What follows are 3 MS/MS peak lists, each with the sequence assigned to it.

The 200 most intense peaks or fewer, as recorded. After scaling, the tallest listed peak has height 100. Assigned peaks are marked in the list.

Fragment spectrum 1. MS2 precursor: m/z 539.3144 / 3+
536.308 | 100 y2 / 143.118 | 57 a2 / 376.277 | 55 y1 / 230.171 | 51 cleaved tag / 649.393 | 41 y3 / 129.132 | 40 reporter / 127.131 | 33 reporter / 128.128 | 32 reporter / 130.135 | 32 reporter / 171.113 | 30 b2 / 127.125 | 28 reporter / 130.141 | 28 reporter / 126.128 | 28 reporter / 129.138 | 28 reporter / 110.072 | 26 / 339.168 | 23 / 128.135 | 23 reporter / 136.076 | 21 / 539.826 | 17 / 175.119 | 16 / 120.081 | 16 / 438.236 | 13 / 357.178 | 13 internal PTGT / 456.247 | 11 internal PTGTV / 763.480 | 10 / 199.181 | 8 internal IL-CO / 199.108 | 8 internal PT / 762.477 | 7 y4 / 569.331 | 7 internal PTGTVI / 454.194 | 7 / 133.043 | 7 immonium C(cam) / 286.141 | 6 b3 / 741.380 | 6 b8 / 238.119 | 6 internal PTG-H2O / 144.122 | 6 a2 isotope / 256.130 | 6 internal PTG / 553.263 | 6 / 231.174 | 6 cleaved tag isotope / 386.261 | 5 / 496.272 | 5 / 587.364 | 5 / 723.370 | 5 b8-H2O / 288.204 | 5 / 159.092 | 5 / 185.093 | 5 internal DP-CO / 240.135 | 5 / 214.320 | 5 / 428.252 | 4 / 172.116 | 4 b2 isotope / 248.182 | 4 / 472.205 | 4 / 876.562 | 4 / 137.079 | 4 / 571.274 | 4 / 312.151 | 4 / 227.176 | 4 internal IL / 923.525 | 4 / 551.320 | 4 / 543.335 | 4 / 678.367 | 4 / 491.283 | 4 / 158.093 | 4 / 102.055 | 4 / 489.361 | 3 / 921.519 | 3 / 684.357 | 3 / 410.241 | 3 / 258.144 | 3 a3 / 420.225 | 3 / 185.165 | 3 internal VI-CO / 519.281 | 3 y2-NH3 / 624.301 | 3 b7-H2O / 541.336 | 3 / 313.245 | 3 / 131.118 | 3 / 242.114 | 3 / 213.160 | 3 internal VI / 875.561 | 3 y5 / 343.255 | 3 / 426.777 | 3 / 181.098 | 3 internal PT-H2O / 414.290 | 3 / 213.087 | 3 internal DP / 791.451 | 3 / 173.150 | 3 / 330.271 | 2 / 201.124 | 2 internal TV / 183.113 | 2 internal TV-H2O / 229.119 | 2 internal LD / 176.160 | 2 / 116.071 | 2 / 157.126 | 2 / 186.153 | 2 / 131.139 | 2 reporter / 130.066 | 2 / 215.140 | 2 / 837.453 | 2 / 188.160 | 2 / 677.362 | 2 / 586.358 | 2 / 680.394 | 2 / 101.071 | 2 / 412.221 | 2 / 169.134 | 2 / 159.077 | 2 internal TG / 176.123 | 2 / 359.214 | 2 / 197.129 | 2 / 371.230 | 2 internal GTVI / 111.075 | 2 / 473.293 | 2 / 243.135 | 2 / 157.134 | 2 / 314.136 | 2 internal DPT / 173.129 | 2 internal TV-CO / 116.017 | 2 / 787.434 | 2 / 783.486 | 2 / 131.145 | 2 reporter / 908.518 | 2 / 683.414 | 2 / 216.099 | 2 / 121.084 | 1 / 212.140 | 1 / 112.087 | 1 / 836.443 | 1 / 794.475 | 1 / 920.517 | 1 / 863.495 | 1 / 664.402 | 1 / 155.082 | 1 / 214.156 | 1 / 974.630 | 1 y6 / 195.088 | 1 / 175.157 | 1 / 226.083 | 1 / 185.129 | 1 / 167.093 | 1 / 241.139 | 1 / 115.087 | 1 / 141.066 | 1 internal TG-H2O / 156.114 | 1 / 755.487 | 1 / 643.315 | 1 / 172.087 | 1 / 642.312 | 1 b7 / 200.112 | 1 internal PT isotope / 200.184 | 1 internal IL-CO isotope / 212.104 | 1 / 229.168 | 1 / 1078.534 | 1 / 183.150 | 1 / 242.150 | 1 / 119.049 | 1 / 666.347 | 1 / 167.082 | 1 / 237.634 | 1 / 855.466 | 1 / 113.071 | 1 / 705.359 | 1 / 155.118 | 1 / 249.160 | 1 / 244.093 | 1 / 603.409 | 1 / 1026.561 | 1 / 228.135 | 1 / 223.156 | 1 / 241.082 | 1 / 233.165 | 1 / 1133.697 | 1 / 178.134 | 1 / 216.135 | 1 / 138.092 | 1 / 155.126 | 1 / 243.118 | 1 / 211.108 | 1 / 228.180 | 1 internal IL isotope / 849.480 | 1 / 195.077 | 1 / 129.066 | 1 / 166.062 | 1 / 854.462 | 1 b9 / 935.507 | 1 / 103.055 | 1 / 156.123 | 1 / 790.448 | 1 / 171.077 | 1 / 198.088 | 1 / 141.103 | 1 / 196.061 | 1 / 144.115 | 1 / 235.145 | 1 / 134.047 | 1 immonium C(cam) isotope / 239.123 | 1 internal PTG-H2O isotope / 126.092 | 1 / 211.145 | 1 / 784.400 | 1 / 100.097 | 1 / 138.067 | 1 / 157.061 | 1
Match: GLDPTGTVILLC[Carbamidomethyl]K[TMT6plex] (99%)
Intensity explained: 66%

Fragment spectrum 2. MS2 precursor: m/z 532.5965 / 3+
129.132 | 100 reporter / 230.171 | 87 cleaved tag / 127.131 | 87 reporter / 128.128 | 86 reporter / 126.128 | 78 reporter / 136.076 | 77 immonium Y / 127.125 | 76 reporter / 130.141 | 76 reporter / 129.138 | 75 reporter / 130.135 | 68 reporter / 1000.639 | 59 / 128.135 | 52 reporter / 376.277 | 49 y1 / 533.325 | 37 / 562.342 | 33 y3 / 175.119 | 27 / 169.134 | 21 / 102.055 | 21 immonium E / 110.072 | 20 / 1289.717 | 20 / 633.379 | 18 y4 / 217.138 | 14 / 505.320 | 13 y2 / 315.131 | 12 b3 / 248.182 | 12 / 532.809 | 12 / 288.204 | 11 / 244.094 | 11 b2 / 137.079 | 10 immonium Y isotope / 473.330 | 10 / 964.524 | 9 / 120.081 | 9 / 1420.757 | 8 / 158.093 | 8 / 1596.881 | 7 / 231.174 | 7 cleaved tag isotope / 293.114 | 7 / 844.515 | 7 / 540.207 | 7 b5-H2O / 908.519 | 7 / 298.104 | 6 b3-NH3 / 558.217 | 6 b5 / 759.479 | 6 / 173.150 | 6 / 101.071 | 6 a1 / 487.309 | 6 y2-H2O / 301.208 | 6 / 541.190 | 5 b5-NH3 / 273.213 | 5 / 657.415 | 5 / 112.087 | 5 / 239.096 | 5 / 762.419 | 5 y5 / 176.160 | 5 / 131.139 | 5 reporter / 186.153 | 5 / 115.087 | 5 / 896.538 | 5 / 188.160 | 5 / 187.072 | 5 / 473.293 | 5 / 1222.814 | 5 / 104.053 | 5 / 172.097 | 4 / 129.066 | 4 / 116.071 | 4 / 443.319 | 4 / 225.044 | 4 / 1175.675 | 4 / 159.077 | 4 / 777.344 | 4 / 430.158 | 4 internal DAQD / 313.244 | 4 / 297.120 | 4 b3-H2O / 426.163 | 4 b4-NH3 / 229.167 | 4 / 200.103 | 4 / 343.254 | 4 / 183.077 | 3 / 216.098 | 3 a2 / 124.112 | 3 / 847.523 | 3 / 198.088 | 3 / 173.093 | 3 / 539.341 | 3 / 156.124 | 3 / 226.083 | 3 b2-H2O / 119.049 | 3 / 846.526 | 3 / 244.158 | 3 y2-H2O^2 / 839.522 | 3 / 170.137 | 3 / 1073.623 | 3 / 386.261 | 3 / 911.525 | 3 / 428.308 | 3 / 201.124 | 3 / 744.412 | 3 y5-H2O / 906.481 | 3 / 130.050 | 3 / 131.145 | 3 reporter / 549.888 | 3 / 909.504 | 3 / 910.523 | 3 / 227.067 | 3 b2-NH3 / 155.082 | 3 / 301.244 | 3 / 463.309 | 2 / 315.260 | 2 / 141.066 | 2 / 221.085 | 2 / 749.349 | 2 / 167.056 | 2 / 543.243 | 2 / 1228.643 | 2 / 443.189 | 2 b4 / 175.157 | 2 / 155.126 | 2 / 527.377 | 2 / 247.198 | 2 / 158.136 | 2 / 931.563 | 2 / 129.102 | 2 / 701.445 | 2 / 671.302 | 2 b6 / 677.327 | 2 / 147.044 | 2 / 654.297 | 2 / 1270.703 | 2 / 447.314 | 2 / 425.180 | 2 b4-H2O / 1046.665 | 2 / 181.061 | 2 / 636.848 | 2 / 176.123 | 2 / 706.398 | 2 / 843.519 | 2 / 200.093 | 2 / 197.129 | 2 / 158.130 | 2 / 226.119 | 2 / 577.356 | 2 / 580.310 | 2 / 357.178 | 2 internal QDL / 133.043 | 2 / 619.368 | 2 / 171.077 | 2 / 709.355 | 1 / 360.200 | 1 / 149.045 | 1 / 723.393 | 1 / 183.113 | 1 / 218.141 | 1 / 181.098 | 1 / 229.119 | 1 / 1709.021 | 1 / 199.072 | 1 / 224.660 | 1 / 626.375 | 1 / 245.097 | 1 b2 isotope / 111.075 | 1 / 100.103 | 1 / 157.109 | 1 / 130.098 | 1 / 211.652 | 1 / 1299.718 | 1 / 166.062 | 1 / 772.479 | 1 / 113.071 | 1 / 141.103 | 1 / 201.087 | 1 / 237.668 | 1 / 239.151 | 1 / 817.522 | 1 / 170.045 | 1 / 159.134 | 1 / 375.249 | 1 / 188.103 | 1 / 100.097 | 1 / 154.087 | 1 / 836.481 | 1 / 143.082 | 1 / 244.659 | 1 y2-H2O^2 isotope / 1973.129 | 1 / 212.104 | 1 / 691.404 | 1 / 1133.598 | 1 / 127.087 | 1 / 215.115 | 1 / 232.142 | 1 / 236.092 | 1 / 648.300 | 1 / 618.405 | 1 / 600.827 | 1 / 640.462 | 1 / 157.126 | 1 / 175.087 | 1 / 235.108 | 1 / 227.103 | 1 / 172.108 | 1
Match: QDAQDLYEAGEK[TMT6plex] (99%)
Intensity explained: 64%

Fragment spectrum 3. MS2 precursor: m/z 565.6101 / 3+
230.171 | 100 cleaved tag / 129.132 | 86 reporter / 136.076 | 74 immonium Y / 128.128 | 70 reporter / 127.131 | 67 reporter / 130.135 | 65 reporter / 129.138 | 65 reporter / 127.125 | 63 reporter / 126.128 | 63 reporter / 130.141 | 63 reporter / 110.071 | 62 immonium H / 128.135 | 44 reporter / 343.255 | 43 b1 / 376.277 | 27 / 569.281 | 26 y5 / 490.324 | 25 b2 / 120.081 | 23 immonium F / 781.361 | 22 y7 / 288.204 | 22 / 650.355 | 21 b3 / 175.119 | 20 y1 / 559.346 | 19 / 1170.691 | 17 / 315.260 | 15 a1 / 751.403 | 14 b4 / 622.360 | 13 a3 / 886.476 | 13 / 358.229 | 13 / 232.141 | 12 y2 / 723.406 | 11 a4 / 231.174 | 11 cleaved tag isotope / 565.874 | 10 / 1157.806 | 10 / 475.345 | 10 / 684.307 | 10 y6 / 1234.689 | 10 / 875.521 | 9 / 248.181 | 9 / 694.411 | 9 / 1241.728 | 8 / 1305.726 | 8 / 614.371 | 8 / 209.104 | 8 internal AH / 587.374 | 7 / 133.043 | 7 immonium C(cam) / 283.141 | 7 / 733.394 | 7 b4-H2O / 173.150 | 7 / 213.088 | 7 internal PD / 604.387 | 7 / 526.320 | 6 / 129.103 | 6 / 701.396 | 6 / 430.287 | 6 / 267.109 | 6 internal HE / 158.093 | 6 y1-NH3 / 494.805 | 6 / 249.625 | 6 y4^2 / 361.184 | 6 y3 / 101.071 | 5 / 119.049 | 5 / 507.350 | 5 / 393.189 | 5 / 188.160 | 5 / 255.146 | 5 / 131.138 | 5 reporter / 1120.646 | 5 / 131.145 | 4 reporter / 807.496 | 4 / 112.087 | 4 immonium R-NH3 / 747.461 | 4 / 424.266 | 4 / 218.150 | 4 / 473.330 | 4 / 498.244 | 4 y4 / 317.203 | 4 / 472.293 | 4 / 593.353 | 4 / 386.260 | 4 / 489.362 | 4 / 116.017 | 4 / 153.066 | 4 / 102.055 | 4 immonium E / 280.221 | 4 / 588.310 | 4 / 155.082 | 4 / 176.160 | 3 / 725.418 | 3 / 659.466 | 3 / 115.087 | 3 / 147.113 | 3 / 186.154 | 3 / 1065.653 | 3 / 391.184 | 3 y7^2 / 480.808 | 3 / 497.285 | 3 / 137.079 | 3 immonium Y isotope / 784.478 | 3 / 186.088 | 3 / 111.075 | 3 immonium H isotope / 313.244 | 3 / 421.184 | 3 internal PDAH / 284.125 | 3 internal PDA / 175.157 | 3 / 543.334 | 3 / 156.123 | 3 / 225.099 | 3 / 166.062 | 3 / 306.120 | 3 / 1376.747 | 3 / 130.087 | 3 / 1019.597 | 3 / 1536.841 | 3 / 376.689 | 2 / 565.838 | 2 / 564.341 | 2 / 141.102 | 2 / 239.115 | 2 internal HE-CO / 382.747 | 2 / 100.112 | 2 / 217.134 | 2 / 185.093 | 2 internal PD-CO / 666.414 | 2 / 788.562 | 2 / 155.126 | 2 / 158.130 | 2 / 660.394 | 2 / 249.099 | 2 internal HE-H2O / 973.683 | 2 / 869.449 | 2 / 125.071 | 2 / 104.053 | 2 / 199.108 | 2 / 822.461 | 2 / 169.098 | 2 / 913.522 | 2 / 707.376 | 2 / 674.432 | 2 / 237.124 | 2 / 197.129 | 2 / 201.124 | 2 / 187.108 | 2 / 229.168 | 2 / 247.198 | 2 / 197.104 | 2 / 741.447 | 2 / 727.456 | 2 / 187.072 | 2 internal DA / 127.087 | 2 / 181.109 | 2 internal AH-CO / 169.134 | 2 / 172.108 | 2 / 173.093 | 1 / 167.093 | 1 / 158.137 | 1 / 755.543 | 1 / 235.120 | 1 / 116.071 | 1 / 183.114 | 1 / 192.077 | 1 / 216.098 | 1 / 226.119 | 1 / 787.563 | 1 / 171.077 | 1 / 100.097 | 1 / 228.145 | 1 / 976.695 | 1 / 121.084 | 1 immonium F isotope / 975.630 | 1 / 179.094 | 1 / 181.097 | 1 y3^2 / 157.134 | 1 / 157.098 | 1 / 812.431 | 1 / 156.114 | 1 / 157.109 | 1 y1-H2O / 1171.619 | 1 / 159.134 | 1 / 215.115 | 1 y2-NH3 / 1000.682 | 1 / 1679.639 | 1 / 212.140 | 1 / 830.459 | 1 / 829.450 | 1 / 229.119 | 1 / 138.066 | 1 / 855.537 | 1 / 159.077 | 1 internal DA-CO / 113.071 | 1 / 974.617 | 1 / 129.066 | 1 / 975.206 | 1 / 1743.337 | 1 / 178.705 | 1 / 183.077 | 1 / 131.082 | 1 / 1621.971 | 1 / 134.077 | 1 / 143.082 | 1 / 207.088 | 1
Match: [TMT6plex]-LFC[Carbamidomethyl]TYPDAHEGR (99%)
Intensity explained: 69%

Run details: The origin of the sample is Homo sapiens. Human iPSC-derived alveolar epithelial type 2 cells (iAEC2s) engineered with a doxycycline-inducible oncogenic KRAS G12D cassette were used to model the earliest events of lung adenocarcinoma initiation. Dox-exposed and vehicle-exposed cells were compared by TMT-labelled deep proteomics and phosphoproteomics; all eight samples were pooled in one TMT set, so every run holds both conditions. Digested with trypsin. Instrument = Q Exactive HF-X. Processing: isotope clusters collapsed and converted to charge 1; other peaks left as measured.